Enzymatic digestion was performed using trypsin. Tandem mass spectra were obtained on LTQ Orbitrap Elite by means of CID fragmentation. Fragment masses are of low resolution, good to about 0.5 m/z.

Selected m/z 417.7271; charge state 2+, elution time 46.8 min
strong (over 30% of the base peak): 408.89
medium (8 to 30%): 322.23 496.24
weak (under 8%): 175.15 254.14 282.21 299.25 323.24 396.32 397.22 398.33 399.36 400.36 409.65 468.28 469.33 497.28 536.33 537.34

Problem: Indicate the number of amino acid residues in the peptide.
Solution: Number of residues: 7.

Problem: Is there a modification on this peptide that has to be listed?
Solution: The answer is no.

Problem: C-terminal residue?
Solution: Arginine, written R.

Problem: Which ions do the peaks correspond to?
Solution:
- 322.23: y2 +FR
- 536.33: y4 +DV
- 397.22: b4-NH3
- 496.24: b5-NH3
- 408.89: precursor-H2O²⁺
- 398.33: b4-NH3 iso1
- 497.28: b5-NH3 iso1
- 537.34: y4 iso1

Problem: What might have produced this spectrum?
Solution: QGIDVFR
Assignment confidence: probable, 95%

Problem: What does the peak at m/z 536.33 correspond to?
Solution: m/z 536.33, ion y4, the last 4 residues (DVFR), charge 1+.

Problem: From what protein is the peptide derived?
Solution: Pyruvate carboxylase (pycA, A0AAX3H520), residues 637 to 643; number of other genes with the same peptide: 1.

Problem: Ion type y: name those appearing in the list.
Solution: y2 and y4.

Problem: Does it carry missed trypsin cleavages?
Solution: Zero.